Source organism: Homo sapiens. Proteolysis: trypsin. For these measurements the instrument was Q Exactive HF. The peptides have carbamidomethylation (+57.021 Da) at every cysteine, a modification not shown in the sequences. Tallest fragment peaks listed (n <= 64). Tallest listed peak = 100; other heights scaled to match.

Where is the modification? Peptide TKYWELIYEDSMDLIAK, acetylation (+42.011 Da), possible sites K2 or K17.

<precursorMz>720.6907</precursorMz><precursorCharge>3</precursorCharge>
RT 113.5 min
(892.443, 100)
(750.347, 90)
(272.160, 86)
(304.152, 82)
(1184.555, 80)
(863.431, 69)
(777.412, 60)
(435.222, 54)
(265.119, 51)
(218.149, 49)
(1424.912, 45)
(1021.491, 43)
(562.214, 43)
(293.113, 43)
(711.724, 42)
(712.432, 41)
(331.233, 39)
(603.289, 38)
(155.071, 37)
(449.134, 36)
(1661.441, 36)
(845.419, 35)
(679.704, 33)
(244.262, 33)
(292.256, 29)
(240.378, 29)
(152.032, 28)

Localized to K2: TK[+42.0106]YWELIYEDSMDLIAK. Ion evidence (b2 at 272.160, b5 at 750.347 and y8 at 892.443) fits K2, not K17.

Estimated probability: 98%
Marked peaks: y2 218.149, int YE-CO 265.119, b2 272.160, int YE 293.113, y3 331.233, b3 435.222, int DSMD 449.134, b4-H2O 603.289, b5 750.347, y7 777.412, b6-H2O 845.419, b6 863.431, y8 892.443, y9 1021.491, y10 1184.555